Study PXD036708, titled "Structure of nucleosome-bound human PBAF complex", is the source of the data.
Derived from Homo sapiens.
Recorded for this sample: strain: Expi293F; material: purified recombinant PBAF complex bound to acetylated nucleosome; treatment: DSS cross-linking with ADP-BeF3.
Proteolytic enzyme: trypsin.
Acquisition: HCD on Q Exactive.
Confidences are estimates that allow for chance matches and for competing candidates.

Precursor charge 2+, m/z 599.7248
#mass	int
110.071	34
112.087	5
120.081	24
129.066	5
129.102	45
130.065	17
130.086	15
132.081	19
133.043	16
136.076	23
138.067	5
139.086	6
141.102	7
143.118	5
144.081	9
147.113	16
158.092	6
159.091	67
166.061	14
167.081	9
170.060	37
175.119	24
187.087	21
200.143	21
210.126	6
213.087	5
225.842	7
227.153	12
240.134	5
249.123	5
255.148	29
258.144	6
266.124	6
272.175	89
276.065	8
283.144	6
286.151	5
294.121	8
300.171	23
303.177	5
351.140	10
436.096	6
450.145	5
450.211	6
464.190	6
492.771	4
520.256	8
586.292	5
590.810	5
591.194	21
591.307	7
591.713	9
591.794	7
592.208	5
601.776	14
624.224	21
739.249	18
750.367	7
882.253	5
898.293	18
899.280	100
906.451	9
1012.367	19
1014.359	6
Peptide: WIC(+57.02)DC(+57.02)C(+57.02)Q(+0.98)R
Confidence: confident
Mods: carbamidomethylation on C3, carbamidomethylation on C5, carbamidomethylation on C6 and deamidation on Q7 | Chemical formula: C47H71N15O16S3 | Calculated mass: 1197.4365 Da | Precursor mass error: -1.2 ppm | Source protein: PHD finger protein 10 (PHF10, Q8WUB8) | Neutral mass: 1197.435 Da | Order not shown by the fragments: C6-Q7
Fragment matches: 899.28 [y6]; 272.18 [a2]; 159.09 [imm. W]; 175.12 [y1]; 300.17 [b2]; 624.22 [y4]; 1012.37 [y7]; 739.25 [y5]; 133.04 [imm. C(cam)]; 436.10 [internal C(+57.02)DC(+57.02)]; 158.09 [y1-NH3]; 464.19 [y3]; 882.25 [y6-NH3]; 112.09 [imm. R-NH3]; 450.15 [y6++]; 286.15 [y2-H2O]